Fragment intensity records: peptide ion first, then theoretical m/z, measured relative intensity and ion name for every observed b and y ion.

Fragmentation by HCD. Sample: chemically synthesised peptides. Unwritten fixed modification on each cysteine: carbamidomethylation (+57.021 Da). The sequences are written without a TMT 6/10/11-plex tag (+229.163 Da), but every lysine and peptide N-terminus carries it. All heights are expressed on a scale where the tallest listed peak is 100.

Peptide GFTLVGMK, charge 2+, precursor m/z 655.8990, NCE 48
287.19 68 b(1)
376.28 42 y(1)
434.26 61 b(2)
507.32 50 y(2)
535.31 100 b(3)
564.34 41 y(3)
648.39 47 b(4)
663.41 18 y(4)
747.46 12 b(5)
776.49 6 y(5)
804.48 10 b(6)

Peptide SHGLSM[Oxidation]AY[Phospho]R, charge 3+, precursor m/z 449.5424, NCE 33
175.12 10 y(1)
227.63 70 b(2)++
256.14 100 b(3)++
312.69 26 b(4)++
317.20 11 b(1)
318.61 3 y(4)++
356.20 24 b(5)++
362.13 9 y(5)++
418.15 13 y(2)
429.72 5 b(6)++
454.26 27 b(2)
465.24 2 b(7)++
489.19 53 y(3)
511.28 87 b(3)
624.37 14 b(4)
636.22 16 y(4)
711.40 4 b(5)
723.25 44 y(5)
836.34 4 y(6)
893.36 3 y(7)

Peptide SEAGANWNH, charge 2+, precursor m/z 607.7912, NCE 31
156.08 93 y(1)
270.12 28 y(2)
317.20 4 b(1)
446.24 12 b(2)
456.20 6 y(3)
517.28 12 b(3)
574.30 15 b(4)
645.34 32 b(5)
759.38 100 b(6)
945.46 37 b(7)
1059.51 70 b(8)

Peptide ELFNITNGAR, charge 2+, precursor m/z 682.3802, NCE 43
175.12 67 y(1)
246.16 8 y(2)
303.18 14 y(3)
359.21 100 b(1)
417.22 13 y(4)
472.30 61 b(2)
518.27 14 y(5)
619.37 44 b(3)
631.35 10 y(6)
733.41 86 b(4)
745.40 13 y(7)
846.49 14 b(5)
892.46 17 y(8)
947.54 4 b(6)
1005.55 19 y(9)
1061.58 2 b(7)
1118.60 3 b(8)

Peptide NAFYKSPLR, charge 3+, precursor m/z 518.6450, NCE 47
175.12 100 y(1)
288.20 3 y(2)
344.21 46 b(1)
385.26 15 y(3)
415.25 61 b(2)
472.29 12 y(4)
496.81 3 y(6)++
541.82 39 b(5)++
562.32 54 b(3)
570.34 9 y(7)++
585.34 19 b(6)++
725.38 16 b(4)
992.61 4 y(6)

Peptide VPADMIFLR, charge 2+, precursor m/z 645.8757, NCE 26
175.12 15 y(1)
288.20 1 y(2)
329.24 100 b(1)
435.27 1 y(3)
481.76 2 y(8)++
612.36 41 b(4)
679.40 41 y(5)
743.40 6 b(5)
856.48 9 b(6)
962.51 80 y(8)
1003.55 7 b(7)
1116.63 6 b(8)

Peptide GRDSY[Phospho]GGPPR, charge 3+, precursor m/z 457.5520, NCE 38
175.12 35 y(1)
185.12 7 y(3)++
213.63 2 y(4)++
222.15 10 b(2)++
272.17 14 y(2)
279.66 34 b(3)++
287.19 2 b(1)
323.18 6 b(4)++
369.22 20 y(3)
426.25 17 y(4)
444.69 6 b(5)++
473.21 17 b(6)++
483.27 45 y(5)
501.72 100 b(7)++
550.24 11 b(8)++
726.30 9 y(6)
813.33 14 y(7)
928.36 4 y(8)
1002.42 6 b(7)